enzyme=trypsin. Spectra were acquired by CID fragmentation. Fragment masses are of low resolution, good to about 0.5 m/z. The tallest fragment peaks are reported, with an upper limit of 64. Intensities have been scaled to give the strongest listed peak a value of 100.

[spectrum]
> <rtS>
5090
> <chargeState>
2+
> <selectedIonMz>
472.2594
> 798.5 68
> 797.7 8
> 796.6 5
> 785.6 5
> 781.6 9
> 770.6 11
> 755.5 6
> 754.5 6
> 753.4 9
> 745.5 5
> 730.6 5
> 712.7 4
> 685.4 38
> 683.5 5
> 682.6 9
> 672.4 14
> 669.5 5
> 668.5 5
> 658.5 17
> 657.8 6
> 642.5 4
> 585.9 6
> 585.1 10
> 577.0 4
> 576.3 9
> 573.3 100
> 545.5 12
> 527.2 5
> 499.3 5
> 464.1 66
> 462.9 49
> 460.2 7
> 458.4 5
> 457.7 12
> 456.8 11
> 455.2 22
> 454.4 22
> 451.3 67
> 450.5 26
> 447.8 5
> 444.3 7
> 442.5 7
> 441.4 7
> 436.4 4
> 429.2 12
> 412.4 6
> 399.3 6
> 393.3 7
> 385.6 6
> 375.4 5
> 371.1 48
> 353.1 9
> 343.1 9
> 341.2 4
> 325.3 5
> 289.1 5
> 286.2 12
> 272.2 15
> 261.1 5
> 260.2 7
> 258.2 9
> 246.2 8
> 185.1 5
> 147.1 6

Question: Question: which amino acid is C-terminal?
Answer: Residue: lysine (K).

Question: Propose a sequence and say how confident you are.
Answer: [Carbamyl]-DLVPLSEK
Posterior probability: 85%
Not ruled out: something unlisted (15%)

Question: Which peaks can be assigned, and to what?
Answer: 147.1 (y1+), 258.2 (y2-H2O+), 272.2 (b2+), 343.1 (a3+), 353.1 (b3-H2O+), 371.1 (b3+), 458.4 (y4-H2O+), 462.9 (precursor-H2O++), 464.1 (precursor-NH3++), 573.3 (y5+), 668.5 (b6+), 672.4 (y6+), 785.6 (y7+)

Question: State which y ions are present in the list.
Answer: y1, y5, y6 and y7.

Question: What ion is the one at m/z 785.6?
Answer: The identity of the m/z 785.6 peak is y7+: the last 7 residues (LVPLSEK), charge 1+.

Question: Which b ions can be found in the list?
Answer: b2, b3 and b6.

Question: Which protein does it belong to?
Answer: Oligopeptide transport ATP-binding protein OppD (oppD, P24136), residues 79 to 86.